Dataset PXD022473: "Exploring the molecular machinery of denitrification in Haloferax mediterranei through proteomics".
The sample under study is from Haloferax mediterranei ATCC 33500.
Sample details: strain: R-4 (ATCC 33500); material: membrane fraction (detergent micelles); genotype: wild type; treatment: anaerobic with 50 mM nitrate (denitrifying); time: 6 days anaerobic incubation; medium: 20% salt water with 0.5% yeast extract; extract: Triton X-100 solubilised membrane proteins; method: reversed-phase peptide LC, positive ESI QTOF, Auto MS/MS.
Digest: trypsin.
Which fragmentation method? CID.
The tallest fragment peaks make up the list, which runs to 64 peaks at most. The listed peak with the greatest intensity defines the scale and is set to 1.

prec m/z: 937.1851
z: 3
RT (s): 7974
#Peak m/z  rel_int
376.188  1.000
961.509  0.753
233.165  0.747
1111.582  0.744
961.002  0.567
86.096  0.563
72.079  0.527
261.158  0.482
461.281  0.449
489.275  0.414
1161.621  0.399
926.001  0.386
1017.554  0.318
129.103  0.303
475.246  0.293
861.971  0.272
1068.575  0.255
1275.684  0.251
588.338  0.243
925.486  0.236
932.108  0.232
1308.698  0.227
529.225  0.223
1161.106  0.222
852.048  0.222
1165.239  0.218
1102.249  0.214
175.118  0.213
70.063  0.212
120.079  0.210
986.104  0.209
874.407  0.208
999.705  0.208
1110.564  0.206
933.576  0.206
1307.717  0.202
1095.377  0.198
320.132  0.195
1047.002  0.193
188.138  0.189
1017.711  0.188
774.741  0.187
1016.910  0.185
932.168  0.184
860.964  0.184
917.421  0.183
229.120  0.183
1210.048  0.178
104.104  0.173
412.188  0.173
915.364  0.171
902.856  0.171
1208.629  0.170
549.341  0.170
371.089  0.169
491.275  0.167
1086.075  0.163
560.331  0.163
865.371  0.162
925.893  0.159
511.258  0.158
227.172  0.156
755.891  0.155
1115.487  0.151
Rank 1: LFDIVSTLAESGVAVVLSSHNLGPVER (90%)
PTMs: none | Elemental formula: C125H205N33O40 | Theoretical neutral mass: 2808.5022 Da | Precursor mass error: +11.1 ppm | Explained intensity: 46% | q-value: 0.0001 | Source protein: ABC transporter ATP-binding protein (abc12A, I3R2X6) | Taxon: Haloferax mediterranei | Measured neutral mass: 2808.533 Da | Order not shown by the fragments: L1-F2, S6-T7, S11-V15, L17-E26
Ion assignments: 376.188 b3, 961.509 y19(2+) isotope, 233.165 a2, 1111.582 y22(2+), 961.002 y19(2+), 86.096 imm. L/I, 72.079 imm. V, 261.158 b2, 489.275 b4, 1017.554 y20(2+), 588.338 b5, 925.486 y18(2+), 1161.106 y23(2+), 175.118 y1, 70.063 imm. P, 120.079 imm. F, 1307.717 y12, 860.964 y17(2+), 1208.629 y11